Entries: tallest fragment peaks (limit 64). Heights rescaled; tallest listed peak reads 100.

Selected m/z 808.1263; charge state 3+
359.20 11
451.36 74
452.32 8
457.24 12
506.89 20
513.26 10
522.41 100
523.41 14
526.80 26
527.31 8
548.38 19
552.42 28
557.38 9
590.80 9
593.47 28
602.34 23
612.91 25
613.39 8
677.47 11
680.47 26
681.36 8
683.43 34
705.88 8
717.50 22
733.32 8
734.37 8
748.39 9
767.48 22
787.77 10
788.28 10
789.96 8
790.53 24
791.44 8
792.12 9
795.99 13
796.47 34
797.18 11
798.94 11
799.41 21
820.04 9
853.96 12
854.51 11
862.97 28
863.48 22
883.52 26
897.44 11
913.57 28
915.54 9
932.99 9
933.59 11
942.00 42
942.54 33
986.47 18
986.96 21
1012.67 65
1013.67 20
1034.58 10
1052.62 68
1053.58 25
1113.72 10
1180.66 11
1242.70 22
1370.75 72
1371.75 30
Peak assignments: 451.36: y1 +K(+304.21), 522.41: y2 +A, 593.47: y3 +A, 680.47: y4 +S, 767.48: y5 +S, 1052.62: y8 +PST, 526.80: y8^2+, 1180.66: y9 +Q, 590.80: y9^2+, 705.88: y11^2+ +TE, 853.96: y14^2+ +PVV, 717.50: b4, 913.57: b6 +PV, 1012.67: b7 +V, 1113.72: b8 +T, 1242.70: b9 +E, 1370.75: b10 +Q, 734.37: b11^2+ +P, 915.54: b15^2+, 986.47: b17^2+ +AA, 1034.58: y8-H2O, 612.91: b9-H2O^2+, 862.97: b14-H2O^2+, 942.00: b16-H2O^2+, 452.32: y1 iso1, 523.41: y2 iso1, 681.36: y4 iso1, 1013.67: b7 iso1, 1053.58: y8 iso1, 1371.75: b10 iso1
Ranked matches: {"(+304.21)-VVVDPVVTEQPSTSSAAK(+304.21)": "near certain"}
Calculated mass: 2421.3612 Da | Mass error: -1.7 ppm | Bonds covered: 12 of 17 | Source protein: PH-interacting protein (PHIP, Q8WWQ0) | Taxon: Homo sapiens

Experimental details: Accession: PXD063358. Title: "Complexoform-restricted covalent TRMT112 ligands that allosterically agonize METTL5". Sample from Homo sapiens. Ramos cells treated with competitors (50 µM, 3 h) then alkyne probes (10 µM, 1 h); lysate click-conjugated to biotin-azide, streptavidin-enriched, on-bead trypsin digest, TMT labelled, fractionated; C18 nanoLC, Orbitrap MS3-based TMT quantification. Experimental condition: strain: Ramos; material: cells; extract: streptavidin enrichment of probe-labelled proteins (protein-directed ABPP); method: TMT multiplex, MS3, Orbitrap; multiplexed conditions: DMSO or competitors FWG-1A, FWG-1B, FWG-2A, FWG-2B (50 µM, 3 h) followed by alkyne probes FWG-3A, FWG-3B, FWG-4A, FWG-4B (10 µM, 1 h); fraction: 06. Proteolysis was carried out with trypsin. MS2 fragmentation method: CID. Expect fragment mass errors of up to 0.5 m/z.